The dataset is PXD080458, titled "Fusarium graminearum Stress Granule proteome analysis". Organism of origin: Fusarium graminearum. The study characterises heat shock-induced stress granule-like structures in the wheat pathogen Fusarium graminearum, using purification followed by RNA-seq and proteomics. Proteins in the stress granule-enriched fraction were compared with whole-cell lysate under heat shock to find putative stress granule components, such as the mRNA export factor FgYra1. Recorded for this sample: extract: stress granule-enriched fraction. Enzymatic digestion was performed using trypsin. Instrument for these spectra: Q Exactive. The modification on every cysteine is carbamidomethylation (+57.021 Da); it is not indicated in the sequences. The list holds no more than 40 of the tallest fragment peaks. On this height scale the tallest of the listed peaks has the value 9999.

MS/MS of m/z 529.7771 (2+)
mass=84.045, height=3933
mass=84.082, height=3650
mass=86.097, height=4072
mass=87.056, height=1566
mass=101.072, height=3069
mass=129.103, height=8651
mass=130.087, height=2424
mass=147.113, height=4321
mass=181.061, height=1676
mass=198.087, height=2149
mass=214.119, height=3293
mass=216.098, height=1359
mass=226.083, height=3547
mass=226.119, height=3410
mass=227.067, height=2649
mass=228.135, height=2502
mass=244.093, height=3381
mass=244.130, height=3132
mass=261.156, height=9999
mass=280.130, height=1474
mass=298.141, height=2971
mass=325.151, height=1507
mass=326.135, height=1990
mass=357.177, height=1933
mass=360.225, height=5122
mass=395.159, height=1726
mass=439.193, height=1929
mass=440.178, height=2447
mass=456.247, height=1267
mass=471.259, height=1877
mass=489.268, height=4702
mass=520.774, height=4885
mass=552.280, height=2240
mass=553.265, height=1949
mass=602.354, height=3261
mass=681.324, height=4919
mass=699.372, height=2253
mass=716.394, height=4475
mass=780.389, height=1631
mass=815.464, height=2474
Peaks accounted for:
147.113 y1 +K
261.156 y2 +N
360.225 y3 +V
489.268 y4 +E
602.354 y5 +L
716.394 y6 +N
815.464 y7 +V
244.093 b2 +QD
129.103 y1-H2O
130.087 y1-NH3
244.130 y2-NH3
471.259 y4-H2O
699.372 y6-NH3
226.083 b2-H2O
227.067 b2-NH3
325.151 b3-H2O
326.135 b3-NH3
439.193 b4-H2O
440.178 b4-NH3
552.280 b5-H2O
553.265 b5-NH3
681.324 b6-H2O
780.389 b7-H2O
101.072 a1
216.098 a2
520.774 precursor-H2O^2
214.119 internal VN
228.135 internal NL
357.177 internal NLE
456.247 internal VNLE
84.045 imm E-H2O
84.082 imm K-NH3
86.097 imm L/I
87.056 imm N
Proposed peptides:
1. QDVNLEVNK (almost certain)
Mods: none; Precursor mass error: -0.7 ppm; Bond coverage: 7 of 8; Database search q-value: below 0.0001; Protein: Kynurenine formamidase (FUG_LOCUS122243, A0A2H3HJ53); Organism: Gibberella zeae